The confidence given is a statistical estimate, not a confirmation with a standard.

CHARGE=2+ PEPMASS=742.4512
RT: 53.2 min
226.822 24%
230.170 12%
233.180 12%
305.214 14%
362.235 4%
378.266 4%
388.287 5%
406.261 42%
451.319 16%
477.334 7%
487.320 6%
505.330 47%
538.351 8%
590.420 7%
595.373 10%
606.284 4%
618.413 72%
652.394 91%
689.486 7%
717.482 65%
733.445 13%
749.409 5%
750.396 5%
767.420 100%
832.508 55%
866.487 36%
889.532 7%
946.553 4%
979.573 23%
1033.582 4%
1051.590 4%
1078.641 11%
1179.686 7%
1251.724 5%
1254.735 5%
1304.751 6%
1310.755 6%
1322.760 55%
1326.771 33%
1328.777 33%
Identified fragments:
* 451.32 = y1
* 538.35 = y2
* 595.37 = y3
* 652.39 = y4
* 767.42 = y5
* 866.49 = y6
* 979.57 = y7
* 1078.64 = y8
* 406.26 = b1
* 505.33 = b2
* 618.41 = b3
* 717.48 = b4
* 832.51 = b5
* 889.53 = b6
* 946.55 = b7
* 1033.58 = b8
* 749.41 = y5-H2O
* 750.40 = y5-NH3
* 487.32 = b2-H2O
* 378.27 = a1
* 477.33 = a2
* 590.42 = a3
* 689.49 = a4
* 733.45 = parent-H2O++
* 305.21 = intact tag
Assignment: [TMTpro]-TVLVN[Deamidated]GGSK[TMTpro]
Confidence: very strong, 99%
Alternative assignments: none found
Molecular formula: C53[13C]14H116N12[15N]4O20; Backbone bonds with an ion: 8 of 8; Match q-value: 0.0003; Measured neutral mass: 1482.888 Da; Residues whose order the peaks leave open: none

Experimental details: The proteins were cleaved with trypsin. Acquisition was done on Orbitrap Fusion Lumos.